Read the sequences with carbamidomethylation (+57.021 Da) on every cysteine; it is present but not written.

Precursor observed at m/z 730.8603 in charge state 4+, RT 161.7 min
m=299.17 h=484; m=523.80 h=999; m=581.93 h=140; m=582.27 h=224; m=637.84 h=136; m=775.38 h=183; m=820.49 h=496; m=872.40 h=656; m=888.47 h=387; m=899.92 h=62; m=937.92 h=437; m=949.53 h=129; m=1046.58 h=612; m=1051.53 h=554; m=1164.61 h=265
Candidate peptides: {"MYKNIVDGDHRMEPGMPESFNVLIK": "tentative"}
Measured neutral mass: 2919.412 Da
Ions assigned: 523.80 -> y9^2+, 872.40 -> b15^2+, 1046.58 -> y9, 820.49 -> y7, 937.92 -> b16^2+, 582.27 -> b15^3+ 13C, 581.93 -> b15^3+, 949.53 -> y8

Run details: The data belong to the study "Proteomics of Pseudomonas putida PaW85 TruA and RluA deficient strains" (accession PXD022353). The sample comes from Pseudomonas putida KT2440. Conditions of this sample: strain: PaW85 (KT2440 isogenic); material: whole cells; genotype: truA deletion; medium: M9 glucose + casamino acids; time: mid-log phase. Enzymatic digestion was performed using trypsin. The instrument used was LTQ Orbitrap XL.